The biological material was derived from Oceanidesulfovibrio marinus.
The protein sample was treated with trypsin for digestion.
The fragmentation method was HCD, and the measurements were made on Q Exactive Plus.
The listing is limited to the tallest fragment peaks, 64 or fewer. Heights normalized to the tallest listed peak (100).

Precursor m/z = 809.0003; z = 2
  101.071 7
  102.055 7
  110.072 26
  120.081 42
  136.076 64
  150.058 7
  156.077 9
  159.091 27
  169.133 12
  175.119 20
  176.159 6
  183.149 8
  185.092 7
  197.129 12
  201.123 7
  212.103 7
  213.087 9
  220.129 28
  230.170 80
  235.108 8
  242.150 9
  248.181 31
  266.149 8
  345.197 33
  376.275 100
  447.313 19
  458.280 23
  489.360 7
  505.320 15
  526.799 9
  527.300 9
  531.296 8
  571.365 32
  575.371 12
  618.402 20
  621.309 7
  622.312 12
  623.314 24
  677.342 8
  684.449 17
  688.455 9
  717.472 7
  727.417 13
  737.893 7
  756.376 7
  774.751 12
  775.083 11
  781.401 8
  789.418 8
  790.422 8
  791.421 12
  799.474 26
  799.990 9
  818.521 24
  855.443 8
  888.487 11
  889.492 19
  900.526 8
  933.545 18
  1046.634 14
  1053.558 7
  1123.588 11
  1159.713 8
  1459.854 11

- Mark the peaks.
  376.275: y1 | 230.170: tag ion | 345.197: b1 | 571.365: b3 | 799.474: b5 | 818.521: y5 | 458.280: b2 | 618.402: y3 | 933.545: y6 | 684.449: b4 | 505.320: y2 | 1046.634: y7 | 799.990: precursor-H2O 2+ | 1159.713: y8 | 900.526: b6 | 717.472: y4 | 102.055: imm(E)

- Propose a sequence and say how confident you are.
  [+229.1629]-DLLIDTVLEK[+229.1629] (confidence 99%)

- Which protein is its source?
  Phosphate acetyltransferase (E8L03_10970, A0ABX6NIH9), residues 89 to 98; the same sequence is also encoded elsewhere (other genes: 1).

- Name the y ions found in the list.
  y1, y2, y3, y4, y5, y6, y7 and y8.

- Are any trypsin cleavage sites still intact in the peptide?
  No missed sites.

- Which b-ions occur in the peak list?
  b1, b2, b3, b4, b5 and b6.